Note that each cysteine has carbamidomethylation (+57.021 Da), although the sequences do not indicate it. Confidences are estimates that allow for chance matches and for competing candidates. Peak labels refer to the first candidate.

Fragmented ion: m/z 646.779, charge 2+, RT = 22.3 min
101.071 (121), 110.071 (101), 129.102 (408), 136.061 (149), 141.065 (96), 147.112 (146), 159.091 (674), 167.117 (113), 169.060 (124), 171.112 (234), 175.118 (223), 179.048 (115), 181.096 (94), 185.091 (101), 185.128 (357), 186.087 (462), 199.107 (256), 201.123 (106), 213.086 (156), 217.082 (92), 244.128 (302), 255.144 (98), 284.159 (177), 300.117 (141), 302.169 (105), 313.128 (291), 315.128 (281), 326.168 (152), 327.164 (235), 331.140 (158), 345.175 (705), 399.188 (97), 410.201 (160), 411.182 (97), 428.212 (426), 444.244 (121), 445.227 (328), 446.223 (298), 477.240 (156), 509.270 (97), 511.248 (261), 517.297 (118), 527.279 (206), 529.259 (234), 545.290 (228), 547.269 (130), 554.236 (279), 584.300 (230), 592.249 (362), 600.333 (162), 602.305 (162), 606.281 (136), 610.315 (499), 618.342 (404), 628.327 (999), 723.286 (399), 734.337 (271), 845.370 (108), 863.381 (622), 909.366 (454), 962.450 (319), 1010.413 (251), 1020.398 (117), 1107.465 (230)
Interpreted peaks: y1 +K = 147.112 | y5 = 592.249 | y6 +M = 723.286 | y7 +W = 909.366 | y8 +T = 1010.413 | y9 +P = 1107.465 | y9²⁺ = 554.236 | b2 +AN = 186.087 | y1-H2O = 129.102 | b2-NH3 = 169.060 | a3 = 255.144 | immonium W = 159.091
Candidate: ANPTWMGNNCK (very strong)
Modifications: only the fixed ones
Calculated monoisotopic mass: 1291.5438 Da
Backbone bonds with an ion: 6 of 10
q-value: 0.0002
Cleavage: one end was not made by the enzyme

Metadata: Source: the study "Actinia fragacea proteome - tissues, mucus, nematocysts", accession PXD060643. The sample material stems from Actinia fragacea. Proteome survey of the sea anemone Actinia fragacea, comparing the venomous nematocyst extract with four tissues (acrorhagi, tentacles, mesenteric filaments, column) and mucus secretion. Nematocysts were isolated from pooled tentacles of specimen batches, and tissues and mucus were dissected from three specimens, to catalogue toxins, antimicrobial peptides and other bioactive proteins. Experimental condition: extract: SDT buffer protein extract, trypsin digest. enzyme=trypsin. What were the spectra measured on? Q Exactive HF.